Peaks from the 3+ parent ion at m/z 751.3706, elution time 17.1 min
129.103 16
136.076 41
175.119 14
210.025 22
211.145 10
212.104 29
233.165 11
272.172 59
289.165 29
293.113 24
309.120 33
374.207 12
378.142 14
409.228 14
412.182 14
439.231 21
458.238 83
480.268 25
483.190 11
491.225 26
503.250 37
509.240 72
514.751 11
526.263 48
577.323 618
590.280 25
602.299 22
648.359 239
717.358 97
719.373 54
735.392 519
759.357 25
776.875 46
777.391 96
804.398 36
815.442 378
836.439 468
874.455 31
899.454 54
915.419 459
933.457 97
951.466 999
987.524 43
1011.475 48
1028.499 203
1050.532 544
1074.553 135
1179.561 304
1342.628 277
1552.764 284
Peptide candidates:
1) SSPNGGLSPLYEVDTSAPAHPR (prob. 99%)
Elemental formula: C97H150N28O34; Calculated monoisotopic mass: 2251.0869 Da; Explained intensity: 70%; Cleavages seen: 13 of 21; Residues whose order the peaks leave open: S1-S8, P9-L10
Marked peaks:
* 136.076 = imm(Y)
* 175.119 = y1
* 211.145 = int PL
* 212.104 = int PN
* 272.172 = y2
* 289.165 = y5++
* 293.113 = int YE
* 374.207 = int PLY
* 409.228 = y3
* 439.231 = int PNGGL
* 480.268 = y4
* 483.190 = b6-NH3
* 503.250 = int PLYE
* 526.263 = int PNGGLS
* 577.323 = y5
* 648.359 = y6
* 735.392 = y7
* 836.439 = y8
* 933.457 = y9-H2O
* 951.466 = y9
* 1050.532 = y10
* 1179.561 = y11
* 1342.628 = y12
* 1552.764 = y14

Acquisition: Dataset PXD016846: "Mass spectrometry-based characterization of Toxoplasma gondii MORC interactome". The study covers Toxoplasma gondii RH and Toxoplasma gondii PRU. Sample details: genotype: HA-Flag-tagged MORC, ku80 knockout; material: parasite cell extract, affinity purified eluate gel band; treatment: anti-FLAG pull-down of MORC. Protease for the digest: trypsin.